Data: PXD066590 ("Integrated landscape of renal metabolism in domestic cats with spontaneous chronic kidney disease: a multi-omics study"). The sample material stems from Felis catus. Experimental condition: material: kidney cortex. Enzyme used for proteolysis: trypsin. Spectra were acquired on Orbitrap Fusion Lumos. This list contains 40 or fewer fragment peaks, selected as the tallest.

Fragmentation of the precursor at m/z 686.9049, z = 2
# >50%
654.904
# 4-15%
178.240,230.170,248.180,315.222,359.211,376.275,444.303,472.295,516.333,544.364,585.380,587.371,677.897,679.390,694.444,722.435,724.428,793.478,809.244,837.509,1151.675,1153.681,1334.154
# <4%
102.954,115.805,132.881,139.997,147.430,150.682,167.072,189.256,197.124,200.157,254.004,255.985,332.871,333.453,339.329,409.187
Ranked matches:
1. [TMT6plex]-EILHAM[Oxidation]GK[TMT6plex] - 0.99
Modifications: a TMT 6/10/11-plex tag on the N-terminus, oxidation on M6 and a TMT 6/10/11-plex tag on K8
Elemental formula: C55[13C]8H107N13[15N]2O16S
Precursor error: +0.2 ppm
Share of listed intensity explained: 67%
Backbone bonds with an ion: 6 of 7
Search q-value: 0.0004
Organism: Felis catus
Neutral mass: 1371.795 Da
Labelled peaks: 230.170 = cleaved tag, 359.211 = b1+, 376.275 = y1+, 444.303 = a2+, 472.295 = b2+, 516.333 = y3-CH4SO+, 585.380 = b3+, 587.371 = y4-CH4SO+, 654.904 = prec-CH4SO++, 677.897 = prec-H2O++, 694.444 = a4+, 722.435 = b4+, 724.428 = y5-CH4SO+, 793.478 = b5+, 837.509 = y6-CH4SO+